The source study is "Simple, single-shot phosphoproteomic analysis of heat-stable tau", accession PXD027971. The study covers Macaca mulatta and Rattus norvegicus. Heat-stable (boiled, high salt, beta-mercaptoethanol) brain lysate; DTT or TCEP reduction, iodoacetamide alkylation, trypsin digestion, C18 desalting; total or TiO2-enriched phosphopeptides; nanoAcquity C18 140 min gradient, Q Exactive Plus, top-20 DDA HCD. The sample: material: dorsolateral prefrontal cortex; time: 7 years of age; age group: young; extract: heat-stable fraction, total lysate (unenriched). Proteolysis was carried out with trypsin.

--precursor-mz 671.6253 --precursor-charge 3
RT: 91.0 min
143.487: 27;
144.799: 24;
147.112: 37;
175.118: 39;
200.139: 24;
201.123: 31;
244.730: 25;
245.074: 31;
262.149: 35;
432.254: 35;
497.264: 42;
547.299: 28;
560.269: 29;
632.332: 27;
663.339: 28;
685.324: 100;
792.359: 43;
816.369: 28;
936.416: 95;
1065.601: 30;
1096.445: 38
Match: HVFSVDMTC(cam)GSC(cam)AEAVSR (confidence 99%)
Molecular formula: C81H129N25O29S3; Theoretical neutral mass: 2011.8550 Da; Error: -0.5 ppm; Explained intensity: 55%; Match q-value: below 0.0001; Observed mass: 2011.854 Da; Residues whose order the peaks leave open: H1-D6, G10-S11, A13-E14, A15-V16
Fragment matches: 175.118 y1, 262.149 y2, 432.254 y4, 632.332 y6, 792.359 y7, 936.416 y9, 1096.445 y10, 685.324 b6, 816.369 b7